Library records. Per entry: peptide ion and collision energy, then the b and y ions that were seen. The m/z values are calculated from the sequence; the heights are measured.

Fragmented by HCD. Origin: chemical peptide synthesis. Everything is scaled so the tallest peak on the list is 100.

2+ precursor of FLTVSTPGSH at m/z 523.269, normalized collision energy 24
156.077;5 "y1"
243.109;1 "y2"
261.160;78 "b2"
300.130;1 "y3"
362.207;32 "b3"
393.193;16 "y8^2"
397.183;44 "y4"
449.735;4 "y9^2"
461.276;5 "b4"
498.231;18 "y5"
548.308;2 "b5"
585.263;64 "y6"
684.331;30 "y7"
785.379;100 "y8"
898.463;3 "y9"

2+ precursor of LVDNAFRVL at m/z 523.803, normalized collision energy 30
132.102;11 "y1"
213.160;30 "b2"
328.187;6 "b3"
387.271;8 "y3"
458.256;7 "b8^2"
534.340;19 "y4"
605.377;13 "y5"
719.420;23 "y6"
816.436;6 "b7"
834.447;100 "y7"
915.505;5 "b8"
933.515;19 "y8"

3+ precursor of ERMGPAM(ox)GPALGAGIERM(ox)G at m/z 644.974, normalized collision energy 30
223.075;2 "y2"
286.151;4 "b2"
321.655;1 "b6^2"
339.666;2 "y6^2"
375.184;4 "y7^2"
379.176;5 "y3"
395.173;6 "b7^2"
403.695;4 "y8^2"
417.191;3 "b3"
423.683;13 "b8^2"
460.237;4 "y9^2"
472.210;15 "b9^2"
474.213;3 "b4"
507.728;26 "b10^2"
508.218;35 "y4"
544.282;10 "y11^2"
564.270;13 "b11^2"
572.793;3 "y12^2"
592.781;12 "b12^2"
621.302;9 "y5"
628.300;6 "b13^2"
642.303;14 "b6"
656.810;3 "b14^2"
678.324;50 "y6"
730.355;1 "y15^2"
749.361;22 "y7"
789.338;18 "b7"
806.383;100 "y8"
846.360;28 "b8"
855.924;2 "b17^2"
919.467;21 "y9"
990.504;6 "y10"
1014.450;26 "b10"
1087.556;4 "y11"
1127.534;5 "b11"
1144.578;5 "y12"
1312.614;1 "b14"

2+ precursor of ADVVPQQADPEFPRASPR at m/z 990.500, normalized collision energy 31
175.119;2 "y1"
272.172;2 "y2"
286.140;16 "b3"
359.204;1 "y3"
385.208;3 "b4"
430.241;2 "y4"
528.783;100 "y9^2"
610.320;1 "b6"
683.395;2 "y6"
738.378;2 "b7"
798.400;25 "y14^2"
809.415;2 "b8"
830.463;6 "y7"
847.934;2 "y15^2"
897.468;26 "y16^2"
924.442;7 "b9"
1056.558;64 "y9"
1595.792;4 "y14"

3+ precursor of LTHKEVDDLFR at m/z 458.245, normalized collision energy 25
175.119;5 "y1"
215.139;19 "b2"
218.139;2 "y3^2"
305.171;3 "b5^2"
322.187;22 "y2"
333.166;2 "y5^2"
352.198;3 "b3"
354.706;12 "b6^2"
412.219;17 "b7^2"
435.271;23 "y3"
469.733;11 "b8^2"
480.293;2 "b4"
511.269;18 "y8^2"
526.275;2 "b9^2"
550.298;27 "y4"
579.799;100 "y9^2"
609.336;3 "b5"
630.323;53 "y10^2"
665.325;20 "y5"
708.404;2 "b6"
764.394;5 "y6"
893.436;10 "y7"
938.458;1 "b8"
1021.531;8 "y8"

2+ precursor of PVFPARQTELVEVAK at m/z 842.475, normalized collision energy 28
147.113;20 "y1"
197.128;20 "b2"
218.150;39 "y2"
317.218;26 "y3"
344.197;11 "b3"
446.261;16 "y4"
513.772;9 "b9^2"
545.329;6 "y5"
570.314;29 "b10^2"
619.848;32 "b11^2"
658.413;7 "y6"
668.388;6 "b6"
670.880;15 "y12^2"
684.370;100 "b12^2"
733.904;27 "b13^2"
744.414;17 "y13^2"
769.422;9 "b14^2"
1026.537;10 "b9"
1139.621;12 "b10"
1238.689;23 "b11"
1340.753;7 "y12"
1367.732;49 "b12"
1466.800;28 "b13"
1537.837;16 "b14"

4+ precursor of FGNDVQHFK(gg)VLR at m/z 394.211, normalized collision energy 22
175.119;13 "y1"
194.139;1 "y3^2"
205.097;27 "b2"
288.203;35 "y2"
305.184;1 "y6^3"
315.208;4 "y4^2"
319.140;12 "b3"
380.893;16 "y8^3"
387.271;40 "y3"
388.742;10 "y5^2"
396.525;9 "b9^3"
399.680;2 "b7^2"
419.235;7 "y9^3"
429.547;3 "b10^3"
434.167;100 "b4"
457.272;53 "y6^2"
476.257;26 "y11^3"
521.301;57 "y7^2"
533.235;5 "b5"
570.835;24 "y8^2"
628.349;65 "y9^2"
661.294;1 "b6"
685.370;19 "y10^2"
776.478;9 "y5"
798.353;2 "b7"
913.537;2 "y6"

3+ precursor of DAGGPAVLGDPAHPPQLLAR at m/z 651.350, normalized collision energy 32
175.119;5 "y1"
187.071;16 "b2"
244.093;10 "b3"
246.156;2 "y2"
301.114;12 "b4"
349.221;2 "y6^2"
359.240;1 "y3"
397.748;21 "y7^2"
398.167;2 "b5"
466.277;17 "y8^2"
469.204;12 "b6"
472.324;1 "y4"
501.796;2 "y9^2"
550.322;63 "y10^2"
568.273;8 "b7"
607.836;5 "y11^2"
636.346;38 "y12^2"
681.357;1 "b8"
692.888;72 "y13^2"
697.436;9 "y6"
742.423;31 "y14^2"
777.941;13 "y15^2"
794.488;100 "y7"
826.468;17 "y16^2"
854.978;3 "y17^2"
883.489;7 "y18^2"
931.547;7 "y8"
1002.584;2 "y9"
1099.637;11 "y10"
1271.686;3 "y12"
1384.770;1 "y13"

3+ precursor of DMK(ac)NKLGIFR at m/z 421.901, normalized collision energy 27
175.119;5 "y1"
209.094;2 "b3^2"
247.075;6 "b2"
322.187;14 "y2"
330.163;2 "b5^2"
367.240;4 "y6^2"
417.180;7 "b3"
424.261;14 "y7^2"
435.271;9 "y3"
492.293;65 "y4"
509.314;100 "y8^2"
531.223;1 "b4"
574.834;8 "y9^2"
605.377;22 "y5"
659.318;2 "b5"
733.472;7 "y6"
847.515;3 "y7"

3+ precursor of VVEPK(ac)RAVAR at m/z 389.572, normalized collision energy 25
175.119;2 "y1"
199.144;9 "b2"
286.685;2 "y5^2"
411.745;3 "b7^2"
420.264;44 "y7^2"
484.785;100 "y8^2"
534.320;52 "y9^2"

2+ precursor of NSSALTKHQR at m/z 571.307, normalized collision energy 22
175.119;27 "y1"
202.082;22 "b2"
303.178;22 "y2"
360.151;20 "b4"
427.254;14 "y7^2"
440.236;100 "y3"
470.770;78 "y8^2"
473.235;19 "b5"
514.286;21 "y9^2"
568.331;26 "y4"
574.283;17 "b6"
669.379;43 "y5"
702.378;58 "b7"
782.463;39 "y6"
853.500;24 "y7"
940.532;23 "y8"